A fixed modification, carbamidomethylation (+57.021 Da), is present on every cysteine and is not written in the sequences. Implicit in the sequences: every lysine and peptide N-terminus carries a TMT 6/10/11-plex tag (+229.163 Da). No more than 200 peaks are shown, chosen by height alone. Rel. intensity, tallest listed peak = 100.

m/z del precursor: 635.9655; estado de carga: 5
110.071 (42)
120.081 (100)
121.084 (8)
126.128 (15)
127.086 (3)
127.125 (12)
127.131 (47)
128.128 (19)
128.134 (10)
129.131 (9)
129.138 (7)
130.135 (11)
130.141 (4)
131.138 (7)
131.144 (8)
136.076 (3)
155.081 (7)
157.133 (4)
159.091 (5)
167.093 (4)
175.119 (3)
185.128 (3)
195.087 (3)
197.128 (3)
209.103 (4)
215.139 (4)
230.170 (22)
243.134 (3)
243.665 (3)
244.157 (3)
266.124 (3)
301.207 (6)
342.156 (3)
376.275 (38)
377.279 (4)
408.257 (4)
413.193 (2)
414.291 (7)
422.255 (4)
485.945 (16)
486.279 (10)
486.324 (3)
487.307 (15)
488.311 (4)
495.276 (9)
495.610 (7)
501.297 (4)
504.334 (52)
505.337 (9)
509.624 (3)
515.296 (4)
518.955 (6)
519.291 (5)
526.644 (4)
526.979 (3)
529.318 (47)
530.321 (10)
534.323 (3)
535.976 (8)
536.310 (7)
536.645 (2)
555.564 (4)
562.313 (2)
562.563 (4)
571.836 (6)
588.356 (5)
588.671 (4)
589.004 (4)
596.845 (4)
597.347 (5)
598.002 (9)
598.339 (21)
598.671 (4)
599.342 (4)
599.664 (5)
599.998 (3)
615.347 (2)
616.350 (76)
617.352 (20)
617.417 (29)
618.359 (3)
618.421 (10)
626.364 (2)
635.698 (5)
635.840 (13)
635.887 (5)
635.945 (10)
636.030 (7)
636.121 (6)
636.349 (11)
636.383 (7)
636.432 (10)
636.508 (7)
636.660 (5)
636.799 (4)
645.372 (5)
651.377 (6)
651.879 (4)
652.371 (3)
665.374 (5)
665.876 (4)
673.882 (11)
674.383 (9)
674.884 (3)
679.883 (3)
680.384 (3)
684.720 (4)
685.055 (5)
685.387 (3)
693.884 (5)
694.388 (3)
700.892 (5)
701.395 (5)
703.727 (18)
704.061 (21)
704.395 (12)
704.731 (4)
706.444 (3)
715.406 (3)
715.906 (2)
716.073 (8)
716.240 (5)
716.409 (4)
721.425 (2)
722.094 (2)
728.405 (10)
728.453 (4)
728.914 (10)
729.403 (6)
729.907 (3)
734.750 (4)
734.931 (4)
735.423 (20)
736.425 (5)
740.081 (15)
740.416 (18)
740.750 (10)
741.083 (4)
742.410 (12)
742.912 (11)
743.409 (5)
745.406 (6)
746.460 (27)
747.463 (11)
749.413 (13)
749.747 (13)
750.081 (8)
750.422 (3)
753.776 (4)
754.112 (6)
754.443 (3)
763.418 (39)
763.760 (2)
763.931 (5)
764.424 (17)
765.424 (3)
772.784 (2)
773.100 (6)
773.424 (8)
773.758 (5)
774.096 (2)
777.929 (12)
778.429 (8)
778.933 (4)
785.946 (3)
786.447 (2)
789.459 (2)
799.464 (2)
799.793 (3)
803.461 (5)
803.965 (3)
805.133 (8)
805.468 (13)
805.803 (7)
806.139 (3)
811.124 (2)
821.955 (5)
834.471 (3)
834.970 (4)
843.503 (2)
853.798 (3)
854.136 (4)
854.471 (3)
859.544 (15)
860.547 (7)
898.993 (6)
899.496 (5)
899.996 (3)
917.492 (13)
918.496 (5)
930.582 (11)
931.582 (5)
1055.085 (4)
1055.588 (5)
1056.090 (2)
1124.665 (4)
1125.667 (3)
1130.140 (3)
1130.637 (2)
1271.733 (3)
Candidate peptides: {"ALDSFPGPPKHWLFGHALEIQK": 0.99}
Modified residues: only the fixed ones
Elemental formula: C143[13C]12H234N33[15N]3O35
Calculated monoisotopic mass: 3174.7951 Da
Error: -1.3 ppm
Intensity explained: 69%
Cleavages seen: 20 of 21
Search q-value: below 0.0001
From protein: Cytochrome P450 4B1 (Cyp4b1, Q64462)
Residues: 42-63
Neutral mass: 3174.791 Da
What each peak is:
  376.275 y1
  504.334 y2
  617.417 y3
  746.460 y4
  859.544 y5
  930.582 y6
  534.323 y7^2+
  1124.665 y8
  1271.733 y9
  785.946 y11^2+
  721.425 y14^3+
  753.776 y15^3+
  772.784 y16^3+
  805.133 y17^3+
  301.207 b1
  414.291 b2
  529.318 b3
  616.350 b4
  763.418 b5
  917.492 b7
  734.931 b10^2+
  803.461 b11^2+
  535.976 b11^3+
  598.002 b12^3+
  684.720 b14^3+
  1055.085 b15^2+
  703.727 b15^3+
  749.413 b16^3+
  853.798 b19^3+
  486.324 y2-H2O
  487.307 y2-NH3
  244.157 y2-NH3^2+
  728.453 y4-H2O
  598.339 b4-H2O
  745.406 b5-H2O
  588.356 a4
  735.423 a5
  127.086 int(PG-CO)
  155.081 int(PG)
  157.133 int(AL-CO)
  167.093 int(GH-CO)
  185.128 int(AL)
  195.087 int(GH)
  209.103 int(HA)
  215.139 int(LE-CO)
  243.134 int(LE)
  266.124 int(GHA)
  342.156 int(FGH)
  413.193 int(FGHA)
  706.444 int(PGPPK)
  843.503 int(PGPPKH)
  110.071 imm. H
  120.081 imm. F
  159.091 imm. W
  230.170 intact tag
  126.128 tag reporter
  127.125 tag reporter
  127.131 tag reporter
  128.128 tag reporter
  128.134 tag reporter
  129.131 tag reporter
  129.138 tag reporter
  130.135 tag reporter
  130.141 tag reporter
  131.138 tag reporter
  131.144 tag reporter
  121.084 imm. F iso1
  377.279 y1 iso1
  488.311 y2-NH3 iso1
  505.337 y2 iso1
  530.321 b3 iso1
  536.310 b11^3+ iso1
  536.645 b11^3+ iso2
  599.342 b4-H2O iso1
  617.352 b4 iso1
  618.359 b4 iso2
  618.421 y3 iso1
  685.055 b14^3+ iso1
  685.387 b14^3+ iso2
  704.061 b15^3+ iso1
  704.395 b15^3+ iso2
  704.731 b15^3+ iso3
  736.425 a5 iso1
  747.463 y4 iso1
  749.747 b16^3+ iso1
  750.081 b16^3+ iso2
  750.422 b16^3+ iso3
  754.112 y15^3+ iso1
  754.443 y15^3+ iso2
  764.424 b5 iso1
  765.424 b5 iso2
  786.447 y11^2+ iso1
  803.965 b11^2+ iso1
  805.468 y17^3+ iso1
  805.803 y17^3+ iso2
  806.139 y17^3+ iso3
  854.136 b19^3+ iso1
  854.471 b19^3+ iso2
  860.547 y5 iso1
  918.496 b7 iso1
  931.582 y6 iso1
  1055.588 b15^2+ iso1
  1056.090 b15^2+ iso2
  1125.667 y8 iso1

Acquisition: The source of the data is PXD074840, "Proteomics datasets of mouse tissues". Biological source: Mus musculus. Experimental condition: strain: C57BL/6N; sex: male and female mixed in TMT set. The digest was prepared with trypsin. Spectra were acquired by HCD fragmentation; the instrument was Orbitrap Exploris 240.